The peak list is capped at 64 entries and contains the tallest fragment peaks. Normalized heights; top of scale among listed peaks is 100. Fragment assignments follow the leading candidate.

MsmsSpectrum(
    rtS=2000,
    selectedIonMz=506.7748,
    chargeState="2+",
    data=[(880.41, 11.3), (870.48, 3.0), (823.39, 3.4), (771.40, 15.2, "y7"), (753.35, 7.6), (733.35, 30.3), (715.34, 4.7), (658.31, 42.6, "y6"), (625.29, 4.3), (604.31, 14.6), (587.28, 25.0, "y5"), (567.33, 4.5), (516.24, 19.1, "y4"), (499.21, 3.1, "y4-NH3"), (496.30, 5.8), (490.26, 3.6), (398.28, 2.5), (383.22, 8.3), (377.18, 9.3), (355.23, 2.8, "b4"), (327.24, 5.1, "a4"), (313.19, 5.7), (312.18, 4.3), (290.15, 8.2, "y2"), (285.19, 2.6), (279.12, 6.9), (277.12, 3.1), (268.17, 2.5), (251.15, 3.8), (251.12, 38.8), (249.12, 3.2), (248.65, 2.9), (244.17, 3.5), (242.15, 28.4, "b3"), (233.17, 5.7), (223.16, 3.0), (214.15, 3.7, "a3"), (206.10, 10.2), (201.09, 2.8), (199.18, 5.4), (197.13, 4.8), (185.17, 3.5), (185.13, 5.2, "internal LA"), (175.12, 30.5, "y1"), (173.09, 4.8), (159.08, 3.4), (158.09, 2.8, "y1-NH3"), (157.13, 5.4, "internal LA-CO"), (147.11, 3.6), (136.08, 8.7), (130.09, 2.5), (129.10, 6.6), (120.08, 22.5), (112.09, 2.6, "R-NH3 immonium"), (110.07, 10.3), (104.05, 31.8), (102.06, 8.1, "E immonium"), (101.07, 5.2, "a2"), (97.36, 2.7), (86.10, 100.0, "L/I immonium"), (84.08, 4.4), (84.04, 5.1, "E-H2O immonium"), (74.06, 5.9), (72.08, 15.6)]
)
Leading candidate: AGLLAAPEDR (prob. 99%)
Mods: none | Formula: C43H73N13O15 | Mass error: +0.1 ppm | Matched intensity: 48% | Backbone bonds with an ion: 6 of 9 | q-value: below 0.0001 | Taxon: Paracoccus denitrificans
Apparently also in the isolation window: MFENLSDR [z=2] - b2 = 279.12, y3 = 377.18, y4 = 490.26, y5 = 604.31, y6 = 733.35, y7 = 880.41

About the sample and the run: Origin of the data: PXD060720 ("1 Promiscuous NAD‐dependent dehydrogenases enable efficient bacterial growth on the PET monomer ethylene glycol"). Sample origin: Paracoccus denitrificans SD1. Conditions of this sample: material: cells. Protease used: trypsin. The fragmentation method was HCD, and the measurements were made on Orbitrap Exploris 480.